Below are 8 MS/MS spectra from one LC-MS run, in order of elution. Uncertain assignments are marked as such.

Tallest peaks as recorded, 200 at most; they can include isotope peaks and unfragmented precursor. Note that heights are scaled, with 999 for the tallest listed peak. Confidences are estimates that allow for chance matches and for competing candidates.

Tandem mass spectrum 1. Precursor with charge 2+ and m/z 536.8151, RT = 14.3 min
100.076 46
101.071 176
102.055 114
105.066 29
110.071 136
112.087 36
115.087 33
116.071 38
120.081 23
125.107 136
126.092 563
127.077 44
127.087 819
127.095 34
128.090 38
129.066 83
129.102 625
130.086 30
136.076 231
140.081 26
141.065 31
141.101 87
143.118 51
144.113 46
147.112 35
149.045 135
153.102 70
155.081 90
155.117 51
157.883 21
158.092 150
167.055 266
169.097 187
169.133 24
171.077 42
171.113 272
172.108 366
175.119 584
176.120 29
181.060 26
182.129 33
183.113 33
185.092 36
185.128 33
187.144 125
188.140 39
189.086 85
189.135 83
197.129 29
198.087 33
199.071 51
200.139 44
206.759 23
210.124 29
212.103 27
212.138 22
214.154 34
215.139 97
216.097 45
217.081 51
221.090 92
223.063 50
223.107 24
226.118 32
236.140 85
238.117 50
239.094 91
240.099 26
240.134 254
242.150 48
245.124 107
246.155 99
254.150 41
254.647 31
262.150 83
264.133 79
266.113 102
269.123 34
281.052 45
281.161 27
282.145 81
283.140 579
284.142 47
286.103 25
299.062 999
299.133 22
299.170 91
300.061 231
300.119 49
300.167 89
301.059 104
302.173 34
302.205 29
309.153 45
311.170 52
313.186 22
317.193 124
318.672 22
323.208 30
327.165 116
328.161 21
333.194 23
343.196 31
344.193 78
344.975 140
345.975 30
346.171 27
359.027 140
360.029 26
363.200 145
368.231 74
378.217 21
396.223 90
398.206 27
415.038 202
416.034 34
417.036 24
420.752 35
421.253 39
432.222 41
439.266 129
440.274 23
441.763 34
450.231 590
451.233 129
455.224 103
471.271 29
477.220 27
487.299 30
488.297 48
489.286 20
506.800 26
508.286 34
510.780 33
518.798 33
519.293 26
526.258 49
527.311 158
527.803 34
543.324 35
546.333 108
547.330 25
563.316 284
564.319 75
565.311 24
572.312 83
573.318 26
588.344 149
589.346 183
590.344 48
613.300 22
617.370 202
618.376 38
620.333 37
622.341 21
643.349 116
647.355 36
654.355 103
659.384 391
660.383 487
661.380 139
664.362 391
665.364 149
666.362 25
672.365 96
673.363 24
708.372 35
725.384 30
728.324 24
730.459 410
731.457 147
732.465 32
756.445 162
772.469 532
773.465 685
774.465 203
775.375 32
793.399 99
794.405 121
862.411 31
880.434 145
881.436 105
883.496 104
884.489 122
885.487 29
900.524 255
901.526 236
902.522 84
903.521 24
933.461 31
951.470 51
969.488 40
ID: VALEAMVLAR (low); VAELAMVLAR (very low)
Two adjacent residues could be the other way round.
Precursor neutral mass: 1071.616 Da
Identified fragments (best match): 102.055 E immonium, 112.087 R-NH3 immonium, 143.118 a2, 153.102 b2-H2O, 158.092 y1-NH3, 171.113 b2, 175.119 y1, 176.120 y1 13C, 246.155 y2, 527.803 precursor-H2O 2+, 589.346 y5, 590.344 y5 13C, 660.383 y6, 661.380 y6 13C, 884.489 y8-H2O, 885.487 y8-H2O 13C
Apparently also in the isolation window: KAPAASQASETLSTSR, 3+, precursor 535.61. Ions: 200.139 b2, 262.150 y2, 363.200 y3, 368.231 b4, 439.266 b5, 450.231 y4, 563.316 y5, 654.355 b7, 664.362 y6, 793.399 y7, 880.434 y8, 951.470 y9

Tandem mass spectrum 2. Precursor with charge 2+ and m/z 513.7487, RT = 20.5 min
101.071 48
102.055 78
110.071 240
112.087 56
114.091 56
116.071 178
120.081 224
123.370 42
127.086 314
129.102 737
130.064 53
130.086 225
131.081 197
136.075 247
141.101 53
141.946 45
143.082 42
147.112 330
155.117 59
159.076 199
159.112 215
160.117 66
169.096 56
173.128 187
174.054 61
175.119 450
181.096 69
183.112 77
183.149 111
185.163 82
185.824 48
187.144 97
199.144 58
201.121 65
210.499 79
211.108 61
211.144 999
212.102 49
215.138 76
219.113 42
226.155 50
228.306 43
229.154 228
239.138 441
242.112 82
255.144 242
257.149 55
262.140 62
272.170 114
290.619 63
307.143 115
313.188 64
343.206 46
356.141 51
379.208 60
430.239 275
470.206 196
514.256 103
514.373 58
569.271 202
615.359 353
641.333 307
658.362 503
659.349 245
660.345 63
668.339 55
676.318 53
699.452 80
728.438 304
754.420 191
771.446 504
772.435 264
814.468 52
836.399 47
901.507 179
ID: not identified
Precursor neutral mass: 1025.483 Da

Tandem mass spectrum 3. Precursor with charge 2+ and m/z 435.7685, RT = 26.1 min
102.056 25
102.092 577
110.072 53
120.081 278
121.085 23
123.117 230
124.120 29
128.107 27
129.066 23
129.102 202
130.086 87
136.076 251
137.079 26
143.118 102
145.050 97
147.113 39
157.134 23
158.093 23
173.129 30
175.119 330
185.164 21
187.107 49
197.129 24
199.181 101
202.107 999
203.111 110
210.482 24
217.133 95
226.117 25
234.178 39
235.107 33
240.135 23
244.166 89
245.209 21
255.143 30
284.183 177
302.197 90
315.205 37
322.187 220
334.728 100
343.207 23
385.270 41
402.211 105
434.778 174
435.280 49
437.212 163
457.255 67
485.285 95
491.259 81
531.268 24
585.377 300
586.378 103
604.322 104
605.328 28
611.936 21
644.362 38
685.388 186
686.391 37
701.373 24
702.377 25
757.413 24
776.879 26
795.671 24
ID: no reliable match
Precursor neutral mass: 869.522 Da

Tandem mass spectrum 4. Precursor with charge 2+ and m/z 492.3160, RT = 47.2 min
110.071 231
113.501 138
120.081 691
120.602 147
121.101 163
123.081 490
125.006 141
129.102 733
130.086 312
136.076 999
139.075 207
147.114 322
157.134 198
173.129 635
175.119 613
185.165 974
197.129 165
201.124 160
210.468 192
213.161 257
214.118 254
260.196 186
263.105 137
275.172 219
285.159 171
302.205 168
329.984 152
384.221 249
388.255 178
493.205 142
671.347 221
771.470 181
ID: LVAAAAVLAGK (moderate)
Precursor neutral mass: 982.617 Da
Identified fragments: 129.102 y1-H2O, 130.086 y1-NH3, 147.114 y1, 185.165 a2, 213.161 b2, 214.118 int(AAA), 275.172 y3, 388.255 y4, 771.470 y9

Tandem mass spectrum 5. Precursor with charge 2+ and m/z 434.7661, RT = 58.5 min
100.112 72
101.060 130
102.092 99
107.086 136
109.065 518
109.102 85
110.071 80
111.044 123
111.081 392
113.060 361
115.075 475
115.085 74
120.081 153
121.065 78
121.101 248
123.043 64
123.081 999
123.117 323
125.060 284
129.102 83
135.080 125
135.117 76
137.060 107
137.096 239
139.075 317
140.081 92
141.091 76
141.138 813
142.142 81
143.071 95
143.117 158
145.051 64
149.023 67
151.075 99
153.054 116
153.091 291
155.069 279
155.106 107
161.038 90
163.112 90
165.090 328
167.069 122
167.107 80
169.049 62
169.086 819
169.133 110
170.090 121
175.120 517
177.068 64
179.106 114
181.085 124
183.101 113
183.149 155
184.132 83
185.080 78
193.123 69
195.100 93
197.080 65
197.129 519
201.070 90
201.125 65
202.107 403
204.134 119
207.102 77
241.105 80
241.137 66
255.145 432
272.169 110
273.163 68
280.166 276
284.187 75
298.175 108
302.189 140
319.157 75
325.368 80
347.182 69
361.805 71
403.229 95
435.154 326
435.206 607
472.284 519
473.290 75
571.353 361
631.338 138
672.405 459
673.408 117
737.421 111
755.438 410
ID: unassigned
Precursor neutral mass: 867.518 Da

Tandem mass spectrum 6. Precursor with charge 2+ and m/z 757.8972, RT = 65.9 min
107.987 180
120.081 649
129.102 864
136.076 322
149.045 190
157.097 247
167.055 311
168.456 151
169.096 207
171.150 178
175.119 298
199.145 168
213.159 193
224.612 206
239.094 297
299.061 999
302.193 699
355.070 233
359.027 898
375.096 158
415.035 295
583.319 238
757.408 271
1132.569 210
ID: not identified
Precursor neutral mass: 1513.780 Da

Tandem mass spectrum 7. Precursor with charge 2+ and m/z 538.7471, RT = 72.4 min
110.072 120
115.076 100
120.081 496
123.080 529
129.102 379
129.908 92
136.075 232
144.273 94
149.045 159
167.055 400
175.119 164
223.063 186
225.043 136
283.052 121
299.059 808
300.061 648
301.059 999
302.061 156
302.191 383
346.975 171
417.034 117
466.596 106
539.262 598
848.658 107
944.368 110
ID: unknown
Precursor neutral mass: 1075.480 Da

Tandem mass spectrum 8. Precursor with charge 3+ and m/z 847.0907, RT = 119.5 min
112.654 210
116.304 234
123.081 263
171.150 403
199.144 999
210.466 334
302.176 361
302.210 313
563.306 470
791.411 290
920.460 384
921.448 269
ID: VVVTGM[Oxidation]GITSC[Carbamidomethyl]LGNTLEEVTDSLK (low)
Precursor neutral mass: 2538.250 Da
Identified fragments: 171.150 a2, 199.144 b2, 563.306 y5, 791.411 y7, 920.460 y8

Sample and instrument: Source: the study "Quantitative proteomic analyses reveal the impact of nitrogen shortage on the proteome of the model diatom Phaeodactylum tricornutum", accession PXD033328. The material is from Phaeodactylum tricornutum. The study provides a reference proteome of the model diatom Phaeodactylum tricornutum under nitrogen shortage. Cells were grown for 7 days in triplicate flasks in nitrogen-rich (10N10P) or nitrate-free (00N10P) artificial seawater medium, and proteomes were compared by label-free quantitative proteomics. Recorded for this sample: strain: Pt1 CCMP2561; material: cells; time: 7 days. Digestion of the proteins employed trypsin. Precursors were fragmented using HCD; instrument: Q Exactive HF.